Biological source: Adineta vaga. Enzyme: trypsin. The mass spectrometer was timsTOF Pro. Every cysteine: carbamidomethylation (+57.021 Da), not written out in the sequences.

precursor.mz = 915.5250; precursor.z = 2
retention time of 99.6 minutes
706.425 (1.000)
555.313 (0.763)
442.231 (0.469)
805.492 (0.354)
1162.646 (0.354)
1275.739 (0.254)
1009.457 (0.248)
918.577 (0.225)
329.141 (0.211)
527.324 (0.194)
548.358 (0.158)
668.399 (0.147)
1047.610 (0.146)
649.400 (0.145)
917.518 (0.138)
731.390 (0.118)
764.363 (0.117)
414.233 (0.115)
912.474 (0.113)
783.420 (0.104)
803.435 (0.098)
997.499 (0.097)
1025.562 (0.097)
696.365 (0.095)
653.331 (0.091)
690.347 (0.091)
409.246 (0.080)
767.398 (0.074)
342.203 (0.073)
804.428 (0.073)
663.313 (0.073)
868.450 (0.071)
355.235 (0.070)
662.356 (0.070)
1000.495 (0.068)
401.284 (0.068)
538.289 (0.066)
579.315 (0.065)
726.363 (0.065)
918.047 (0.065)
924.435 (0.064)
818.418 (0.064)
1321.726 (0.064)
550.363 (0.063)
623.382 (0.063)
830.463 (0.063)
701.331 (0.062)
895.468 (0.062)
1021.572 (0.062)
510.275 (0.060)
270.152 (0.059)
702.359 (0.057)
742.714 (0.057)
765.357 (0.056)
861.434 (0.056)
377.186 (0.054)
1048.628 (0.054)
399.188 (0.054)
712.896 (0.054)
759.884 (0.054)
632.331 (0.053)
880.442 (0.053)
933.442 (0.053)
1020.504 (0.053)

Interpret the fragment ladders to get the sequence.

In neutral form, the 2+ precursor at m/z 915.5250 has a mass of 1829.035 Da.

Stepping through the y ions from the C-terminus, beginning from water plus a proton (19.018):
y ion 401.284: +382.266 = a gap (residues unknown)
y ion 548.358: +147.074 = F
y ion 649.400: +101.042 = T
y ion 706.425: +57.025 = G
y ion 805.492: +99.067 = V
y ion 918.577: +113.085 = L/I
y ion 1047.610: +129.033 = E
y ion 1162.646: +115.036 = D
y ion 1275.739: +113.093 = L/I
The last y ion falls 554.30 short of MH+, which corresponds to a gap (residues unknown)

b series from the N-terminal end, starting value H+ (1.007):
b ion 329.141: +328.134 = a gap (residues unknown)
b ion 442.231: +113.090 = L/I
b ion 555.313: +113.082 = L/I
b ion 668.399: +113.086 = L/I
b ion 783.420: +115.021 = D
b ion 912.474: +129.054 = E
b ion 1025.562: +113.088 = L/I

Putting the steps together: [328.134]LLLDELVGTF[382.266]. This is not a full sequence. Each L may be isoleucine.

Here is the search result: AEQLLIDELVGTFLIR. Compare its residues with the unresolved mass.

328.134 Da is AEQ, whose residues add up to 328.138.
382.266 Da is LIR, whose residues add up to 382.269.
Calculated mass 1829.030 Da; observed 1829.035 Da.

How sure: 99%
Peak labels: 401.284 y3; 548.358 y4; 649.400 y5; 706.425 y6; 805.492 y7; 918.577 y8; 1047.610 y9; 1162.646 y10; 1275.739 y11; 329.141 b3; 442.231 b4; 555.313 b5; 668.399 b6; 783.420 b7; 912.474 b8; 1025.562 b9; 538.289 b5-NH3; 414.233 a4; 342.203 LID internal; 355.235 QLL internal